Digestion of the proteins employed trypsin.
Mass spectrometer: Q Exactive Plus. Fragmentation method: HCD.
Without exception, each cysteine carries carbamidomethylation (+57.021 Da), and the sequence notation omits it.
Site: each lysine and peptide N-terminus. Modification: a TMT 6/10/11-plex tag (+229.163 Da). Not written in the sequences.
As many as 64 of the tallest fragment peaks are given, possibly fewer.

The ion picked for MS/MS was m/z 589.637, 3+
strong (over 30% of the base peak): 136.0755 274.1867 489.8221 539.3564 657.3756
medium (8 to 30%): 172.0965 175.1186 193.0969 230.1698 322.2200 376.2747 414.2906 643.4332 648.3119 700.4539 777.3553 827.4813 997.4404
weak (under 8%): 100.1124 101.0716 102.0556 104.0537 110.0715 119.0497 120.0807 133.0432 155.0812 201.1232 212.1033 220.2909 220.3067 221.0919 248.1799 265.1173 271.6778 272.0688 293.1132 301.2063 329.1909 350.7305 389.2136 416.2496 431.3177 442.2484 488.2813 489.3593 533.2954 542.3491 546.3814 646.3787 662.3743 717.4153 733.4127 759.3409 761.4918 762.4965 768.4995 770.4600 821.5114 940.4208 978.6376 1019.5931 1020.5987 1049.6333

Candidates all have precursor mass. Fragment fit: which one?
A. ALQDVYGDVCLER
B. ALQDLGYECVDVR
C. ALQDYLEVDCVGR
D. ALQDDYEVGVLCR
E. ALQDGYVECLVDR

B fits best. b and y ions matched to peaks: 5 for A, 14 for B, 5 for C, 5 for D and 6 for E.

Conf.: secure, 99%
Ion assignments: 175.12 = y1, 274.19 = y2, 389.21 = y3, 488.28 = y4, 648.31 = y5, 777.36 = y6, 940.42 = y7, 997.44 = y8, 301.21 = b1, 414.29 = b2, 542.35 = b3, 657.38 = b4, 770.46 = b5, 827.48 = b6, 759.34 = y6-H2O, 193.10 = int GY-CO, 221.09 = int GY, 265.12 = int YE-CO, 293.11 = int YE, 101.07 = imm(Q), 102.06 = imm(E), 133.04 = imm(C(cam)), 136.08 = imm(Y), 230.17 = intact tag